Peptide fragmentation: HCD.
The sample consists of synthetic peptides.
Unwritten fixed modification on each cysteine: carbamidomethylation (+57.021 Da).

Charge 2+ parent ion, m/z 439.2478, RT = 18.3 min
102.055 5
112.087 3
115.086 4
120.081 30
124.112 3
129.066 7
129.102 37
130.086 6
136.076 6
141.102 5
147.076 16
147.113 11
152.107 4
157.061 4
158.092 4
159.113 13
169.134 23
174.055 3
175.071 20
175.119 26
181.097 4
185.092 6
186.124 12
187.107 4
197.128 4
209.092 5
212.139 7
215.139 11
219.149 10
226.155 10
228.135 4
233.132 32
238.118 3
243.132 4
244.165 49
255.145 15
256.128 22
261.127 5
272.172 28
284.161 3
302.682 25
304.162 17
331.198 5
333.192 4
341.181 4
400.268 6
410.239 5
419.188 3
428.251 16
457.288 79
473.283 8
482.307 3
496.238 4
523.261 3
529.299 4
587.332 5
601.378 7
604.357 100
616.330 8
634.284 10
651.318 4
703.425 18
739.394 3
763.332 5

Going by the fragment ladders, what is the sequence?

The precursor, m/z 439.2478 with charge state 2+, has neutral mass 876.481 Da.

Reading the y ions from the C-terminus, with water plus a proton (19.018) as the start:
y1 175.119: +156.101 = R
y2 272.172: +97.053 = P
y3 400.268: +128.096 = K
y4 457.288: +57.020 = G
y5 604.357: +147.069 = F
y6 703.425: +99.068 = V
Between the last y ion and the whole peptide (MH+): 174.06 = a mass that would fit S + S

What the steps support is [174.06]VFGKPR; they leave the rest open.

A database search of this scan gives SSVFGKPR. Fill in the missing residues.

SS accounts for the 174.06 gap (calc. 174.064).
Whole peptide: calculated 876.482 Da, measured 876.481.

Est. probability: 99%
Peak assignments:
- imm R-NH3, 112.087
- imm F, 120.081
- a2, 147.076
- b2-H2O, 157.061
- y1-NH3, 158.092
- internal-SV-CO, 159.113
- b2, 175.071
- y1, 175.119
- internal-GK, 186.124
- internal-SV, 187.107
- internal-KP, 226.155
- y2-NH3, 255.145
- b3-H2O, 256.128
- y2, 272.172
- y5^2, 302.682
- internal-FGK, 333.192
- y3, 400.268
- y4, 457.288
- y5-NH3, 587.332
- y5, 604.357
- y6, 703.425